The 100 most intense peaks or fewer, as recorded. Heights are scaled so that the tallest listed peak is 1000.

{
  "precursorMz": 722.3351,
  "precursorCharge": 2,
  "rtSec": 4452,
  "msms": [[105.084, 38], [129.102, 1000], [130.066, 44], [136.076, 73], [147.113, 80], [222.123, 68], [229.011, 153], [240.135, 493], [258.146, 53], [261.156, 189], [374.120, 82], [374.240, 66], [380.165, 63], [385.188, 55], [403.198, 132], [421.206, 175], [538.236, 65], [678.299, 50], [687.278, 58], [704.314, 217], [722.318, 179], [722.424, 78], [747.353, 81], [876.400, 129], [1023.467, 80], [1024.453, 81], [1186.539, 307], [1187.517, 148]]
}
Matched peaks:
147.11  y(1) +K
261.16  y(2) +N
374.24  y(3) +L
747.35  y(6) +DEE
876.40  y(7) +E
1023.47  y(8) +F
1186.54  y(9) +Y
258.15  b(2) +EK
421.21  b(3) +Y
129.10  y(1)-H2O
240.14  b(2)-H2O
403.20  b(3)-H2O
374.12  int. EDE
136.08  Imm-Y
Assignment: EKYFEDEELNK
Reliability: 99%
Monoisotopic mass: 1442.6565 Da; Precursor error: -0.6 ppm; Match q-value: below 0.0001; From protein: Heat shock protein 90 (hsp-90, Q18688); Residues whose order the peaks leave open: E1-K2, D6-E8

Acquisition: The sample comes from Caenorhabditis elegans. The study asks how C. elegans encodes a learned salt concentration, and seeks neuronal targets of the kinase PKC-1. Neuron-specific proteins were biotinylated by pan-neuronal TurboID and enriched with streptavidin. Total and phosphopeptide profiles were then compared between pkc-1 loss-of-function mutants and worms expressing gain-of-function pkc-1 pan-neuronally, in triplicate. Conditions of this sample: material: whole animals, neuronal proteins labelled by TurboID; genotype: pan-neuronal pkc-1(A160E) gain of function; pan-neuronal TurboID; time: young adult; extract: streptavidin-enriched proteins, total peptides. The protein sample was treated with trypsin for digestion. Instrument: Q Exactive HF, HCD.